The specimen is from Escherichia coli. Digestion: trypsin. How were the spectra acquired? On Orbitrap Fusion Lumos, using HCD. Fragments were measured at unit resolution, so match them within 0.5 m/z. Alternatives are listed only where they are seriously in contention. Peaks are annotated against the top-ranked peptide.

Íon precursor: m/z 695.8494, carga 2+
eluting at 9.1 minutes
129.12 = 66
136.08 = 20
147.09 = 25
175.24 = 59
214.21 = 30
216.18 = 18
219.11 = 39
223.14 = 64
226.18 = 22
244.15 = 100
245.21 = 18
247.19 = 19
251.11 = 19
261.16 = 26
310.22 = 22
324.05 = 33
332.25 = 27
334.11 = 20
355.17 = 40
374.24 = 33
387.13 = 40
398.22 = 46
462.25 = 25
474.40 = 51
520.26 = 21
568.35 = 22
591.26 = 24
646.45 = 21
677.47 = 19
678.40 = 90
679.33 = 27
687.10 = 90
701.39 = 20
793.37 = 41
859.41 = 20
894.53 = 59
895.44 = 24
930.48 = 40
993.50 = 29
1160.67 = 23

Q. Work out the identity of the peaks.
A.
ion	m/z
y1 +R	175.24
y4 +LSS	462.25
y5 +E	591.26
y6++ +R	374.24
y8++ +AE	474.40
y11++ +NTE	646.45
b2 +VN	214.21
y3-NH3	332.25
y7-NH3	859.41
y10-NH3	1160.67
p-H2O++	687.10

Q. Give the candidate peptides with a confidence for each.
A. VNTEAERELSSR
Reliability: 0.99
Could also be: nothing close